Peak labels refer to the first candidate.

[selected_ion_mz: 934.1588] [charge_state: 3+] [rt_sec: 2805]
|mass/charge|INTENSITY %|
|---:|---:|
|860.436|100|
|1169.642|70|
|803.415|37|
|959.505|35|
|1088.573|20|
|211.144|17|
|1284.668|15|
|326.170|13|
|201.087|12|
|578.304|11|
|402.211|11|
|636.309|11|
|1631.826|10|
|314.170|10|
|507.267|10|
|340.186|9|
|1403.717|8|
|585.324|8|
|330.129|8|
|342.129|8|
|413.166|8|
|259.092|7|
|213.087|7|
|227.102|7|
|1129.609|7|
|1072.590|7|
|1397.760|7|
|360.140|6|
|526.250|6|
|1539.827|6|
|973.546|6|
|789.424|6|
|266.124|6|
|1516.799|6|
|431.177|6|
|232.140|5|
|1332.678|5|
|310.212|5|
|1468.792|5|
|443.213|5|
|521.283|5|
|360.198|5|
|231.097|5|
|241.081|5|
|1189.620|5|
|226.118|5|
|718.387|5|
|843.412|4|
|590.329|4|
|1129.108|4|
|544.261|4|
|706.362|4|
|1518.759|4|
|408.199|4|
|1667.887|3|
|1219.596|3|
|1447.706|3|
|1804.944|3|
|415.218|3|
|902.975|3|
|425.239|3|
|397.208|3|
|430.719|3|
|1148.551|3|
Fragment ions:
int. AE	201.087
int. PL	211.144
int. DP	213.087
int. PQ	226.118
int. PE	227.102
int. ET	231.097
y2	232.140
int. EE-H2O	241.081
int. EE	259.092
int. HQ	266.124
int. PLV	310.212
b3	314.170
int. IDP	326.170
int. AEE	330.129
int. PEL	340.186
int. EET-H2O	342.129
int. EET	360.140
y3	360.198
int. AIDP	397.208
y7²⁺	402.211
int. HQAA	408.199
a4	415.218
int. DPLV	425.239
y8²⁺	430.719
int. AEET	431.177
b4	443.213
y4	507.267
b5-H2O	526.250
b5	544.261
y5	578.304
y11²⁺	585.324
int. PELIH	590.329
y6	706.362
int. PELIHQ	718.387
y7	803.415
y8-NH3	843.412
y8	860.436
y17²⁺	902.975
y9	959.505
y10	1072.590
y21²⁺	1129.108
y21²⁺ 13C	1129.609
y11	1169.642
y12	1284.668
b12	1332.678
y13	1397.760
b13	1403.717
y14	1468.792
b14	1516.799
y15	1539.827
b15	1631.826
y16	1667.887
y17	1804.944
Rank 1: IAEETPELIHQAAIDPLVGPQAFQGR
Certainty: 99%
Molecular formula: C125H198N34O39 | Calculated monoisotopic mass: 2799.4555 Da | Error: -0.3 ppm | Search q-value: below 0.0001 | Taxon: Aliivibrio salmonicida | Neutral mass: 2799.455 Da

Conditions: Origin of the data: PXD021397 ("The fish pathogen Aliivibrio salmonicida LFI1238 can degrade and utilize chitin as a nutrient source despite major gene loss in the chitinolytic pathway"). The sample analysed here came from Aliivibrio salmonicida LFI1238. The sample: strain: LFI1238; medium: minimal medium with 1% beta-chitin as sole carbon source; time: mid-exponential phase. Digestion: trypsin. Note that the data were acquired on Q Exactive with HCD fragmentation.